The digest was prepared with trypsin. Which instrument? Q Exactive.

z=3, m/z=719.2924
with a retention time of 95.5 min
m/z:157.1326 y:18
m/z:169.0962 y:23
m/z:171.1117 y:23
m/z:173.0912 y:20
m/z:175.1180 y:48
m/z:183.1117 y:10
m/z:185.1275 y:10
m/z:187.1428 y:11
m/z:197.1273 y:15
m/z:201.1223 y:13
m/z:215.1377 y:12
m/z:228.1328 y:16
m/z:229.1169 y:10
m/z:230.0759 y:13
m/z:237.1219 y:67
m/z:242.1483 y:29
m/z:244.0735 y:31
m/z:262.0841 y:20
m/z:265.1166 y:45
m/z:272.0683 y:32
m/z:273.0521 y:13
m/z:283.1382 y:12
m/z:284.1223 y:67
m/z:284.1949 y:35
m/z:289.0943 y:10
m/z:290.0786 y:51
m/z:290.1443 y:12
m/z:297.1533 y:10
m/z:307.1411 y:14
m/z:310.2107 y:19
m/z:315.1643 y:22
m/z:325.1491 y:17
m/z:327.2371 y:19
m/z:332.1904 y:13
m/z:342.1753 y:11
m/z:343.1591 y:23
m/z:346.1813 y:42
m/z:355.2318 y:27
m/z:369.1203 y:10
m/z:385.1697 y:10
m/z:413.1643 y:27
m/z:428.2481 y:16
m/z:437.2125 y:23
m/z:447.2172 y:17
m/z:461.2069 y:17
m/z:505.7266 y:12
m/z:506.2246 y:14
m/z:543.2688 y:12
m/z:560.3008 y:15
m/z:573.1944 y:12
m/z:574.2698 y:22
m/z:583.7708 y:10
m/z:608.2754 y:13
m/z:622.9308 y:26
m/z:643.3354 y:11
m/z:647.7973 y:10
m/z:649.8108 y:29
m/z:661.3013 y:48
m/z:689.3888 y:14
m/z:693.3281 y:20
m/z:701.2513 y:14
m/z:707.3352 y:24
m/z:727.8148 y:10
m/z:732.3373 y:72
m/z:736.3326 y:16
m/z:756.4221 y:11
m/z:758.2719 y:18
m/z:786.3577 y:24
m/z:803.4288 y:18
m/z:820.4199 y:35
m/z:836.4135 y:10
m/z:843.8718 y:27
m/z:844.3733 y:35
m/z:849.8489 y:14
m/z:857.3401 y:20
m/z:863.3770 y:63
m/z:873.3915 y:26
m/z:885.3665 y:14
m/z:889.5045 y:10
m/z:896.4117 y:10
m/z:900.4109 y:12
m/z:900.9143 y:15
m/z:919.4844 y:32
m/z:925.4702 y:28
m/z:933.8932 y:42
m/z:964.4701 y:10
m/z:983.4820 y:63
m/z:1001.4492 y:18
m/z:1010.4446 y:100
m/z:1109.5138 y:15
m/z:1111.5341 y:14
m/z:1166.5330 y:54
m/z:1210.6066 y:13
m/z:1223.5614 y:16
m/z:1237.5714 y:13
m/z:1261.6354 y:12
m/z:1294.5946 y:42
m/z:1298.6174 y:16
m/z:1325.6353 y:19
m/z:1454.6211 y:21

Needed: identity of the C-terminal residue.
Arginine, written R.

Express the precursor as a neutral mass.
2154.855 Da; that is (m/z − 1.00728) times 3.

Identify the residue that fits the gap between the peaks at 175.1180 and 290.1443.
Spacing 115.0263 -> aspartate (D), residue mass 115.0269.

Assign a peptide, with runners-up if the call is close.
1) EC(cam)PADEC(cam)GAGVFMASHFDR (confidence 99%)

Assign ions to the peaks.
1010.4446	y8
732.3373	y6
284.1223	internal PAD
863.3770	y7
1166.5330	y10
290.0786	b2
661.3013	y5
175.1180	y1
933.8932	y17++
1294.5946	y12
272.0683	b2-H2O
413.1643	internal PADE
622.9308	y17+++
437.2125	y3
574.2698	y4
1454.6211	y13
262.0841	a2
228.1328	internal AGV
1109.5138	y9
849.8489	y15++
885.3665	y16++
506.2246	y8++ isotope
1237.5714	y11
505.7266	y8++
573.1944	b5
290.1443	y2
727.8148	y13++
289.0943	internal C(cam)GA
583.7708	y10++
647.7973	y12++
369.1203	b3-H2O